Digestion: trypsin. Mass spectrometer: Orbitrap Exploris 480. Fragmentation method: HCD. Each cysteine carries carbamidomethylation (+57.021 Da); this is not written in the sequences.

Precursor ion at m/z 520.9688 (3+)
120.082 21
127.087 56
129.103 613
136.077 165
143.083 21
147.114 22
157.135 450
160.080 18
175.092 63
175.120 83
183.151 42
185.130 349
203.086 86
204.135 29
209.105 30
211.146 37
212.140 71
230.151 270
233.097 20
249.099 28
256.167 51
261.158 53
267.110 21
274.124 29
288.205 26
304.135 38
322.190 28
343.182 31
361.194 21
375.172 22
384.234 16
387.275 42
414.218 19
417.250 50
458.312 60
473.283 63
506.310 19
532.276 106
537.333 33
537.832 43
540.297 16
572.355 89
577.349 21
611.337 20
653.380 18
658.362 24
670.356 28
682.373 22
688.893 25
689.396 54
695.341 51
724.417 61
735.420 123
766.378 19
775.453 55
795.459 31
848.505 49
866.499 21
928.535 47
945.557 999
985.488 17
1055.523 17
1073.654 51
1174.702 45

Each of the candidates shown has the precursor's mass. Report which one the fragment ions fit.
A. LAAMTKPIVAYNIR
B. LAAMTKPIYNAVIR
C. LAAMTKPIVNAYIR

Best fit: B

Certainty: 0.99
Interpreted peaks:
m/z 175.120: y1
m/z 288.205: y2
m/z 387.275: y3
m/z 458.312: y4
m/z 572.355: y5
m/z 735.420: y6
m/z 848.505: y7
m/z 945.557: y8
m/z 473.283: y8²⁺
m/z 1073.654: y9
m/z 537.333: y9²⁺
m/z 1174.702: y10
m/z 653.380: y11²⁺
m/z 688.893: y12²⁺
m/z 724.417: y13²⁺
m/z 185.130: b2
m/z 256.167: b3
m/z 928.535: y8-NH3
m/z 157.135: a2
m/z 143.083: internal AA
m/z 175.092: internal AM-CO
m/z 183.151: internal PI-CO
m/z 203.086: internal AM
m/z 211.146: internal PI
m/z 212.140: internal TK-H2O
m/z 230.151: internal TK
m/z 233.097: internal MT
m/z 274.124: internal AAM
m/z 304.135: internal AMT
m/z 343.182: internal MTK-H2O
m/z 361.194: internal MTK
m/z 375.172: internal AAMT
m/z 658.362: internal PIYNAV
m/z 136.077: imm(Y)
m/z 537.832: y9²⁺ 13C